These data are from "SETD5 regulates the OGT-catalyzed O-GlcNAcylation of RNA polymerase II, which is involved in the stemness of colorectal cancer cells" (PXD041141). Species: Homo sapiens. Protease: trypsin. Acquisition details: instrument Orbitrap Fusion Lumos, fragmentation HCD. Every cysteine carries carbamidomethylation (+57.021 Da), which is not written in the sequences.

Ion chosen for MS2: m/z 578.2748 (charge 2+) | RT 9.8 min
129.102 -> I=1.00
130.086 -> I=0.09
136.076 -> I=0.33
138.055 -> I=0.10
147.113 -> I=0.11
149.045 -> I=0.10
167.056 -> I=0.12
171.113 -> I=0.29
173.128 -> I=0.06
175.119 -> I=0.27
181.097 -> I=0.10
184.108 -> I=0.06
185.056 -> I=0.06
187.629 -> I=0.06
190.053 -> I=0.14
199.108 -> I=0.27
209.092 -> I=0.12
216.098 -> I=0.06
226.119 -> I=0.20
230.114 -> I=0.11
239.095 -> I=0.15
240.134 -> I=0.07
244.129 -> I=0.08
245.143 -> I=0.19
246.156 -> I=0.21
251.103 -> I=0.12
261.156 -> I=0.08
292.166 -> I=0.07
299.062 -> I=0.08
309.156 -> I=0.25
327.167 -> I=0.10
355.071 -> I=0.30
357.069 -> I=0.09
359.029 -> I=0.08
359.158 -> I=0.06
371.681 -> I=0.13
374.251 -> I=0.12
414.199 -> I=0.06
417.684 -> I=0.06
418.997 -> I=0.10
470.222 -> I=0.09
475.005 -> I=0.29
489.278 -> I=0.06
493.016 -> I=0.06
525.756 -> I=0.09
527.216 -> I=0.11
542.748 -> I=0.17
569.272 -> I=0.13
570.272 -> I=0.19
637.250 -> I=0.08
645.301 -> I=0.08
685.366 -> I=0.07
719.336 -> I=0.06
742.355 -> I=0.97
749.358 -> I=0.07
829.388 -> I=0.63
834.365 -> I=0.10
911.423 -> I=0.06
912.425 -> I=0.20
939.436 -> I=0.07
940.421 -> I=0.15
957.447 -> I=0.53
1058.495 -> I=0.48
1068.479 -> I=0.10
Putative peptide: PTQSPGYSYR [99%]
Modifications: none; Calculated monoisotopic mass: 1154.5356 Da; Share of listed intensity explained: 50%; Bond coverage: 6 of 9; Source protein: Histone-lysine N-methyltransferase SETD5 (SETD5, Q9C0A6); Observed mass: 1154.535 Da; Termini: one end was not made by the enzyme; Order not fixed by the main ion series: G6-Y9
Fragment annotation:
ion	m/z
y6	742.36
y7	829.39
y8	957.45
y9	1058.50
imm(Y)	136.08
a2	171.11
y1	175.12
b2	199.11
b3-H2O	309.16
y4-H2O	570.27
y8-NH3	940.42
p-H2O++	569.27
y6++	371.68
internal-YS	251.10
internal-TQ	230.11
b3	327.17
b2-H2O	181.10
y8-H2O++	470.22
y5	645.30
y8-H2O	939.44
b4	414.20
internal-QS	216.10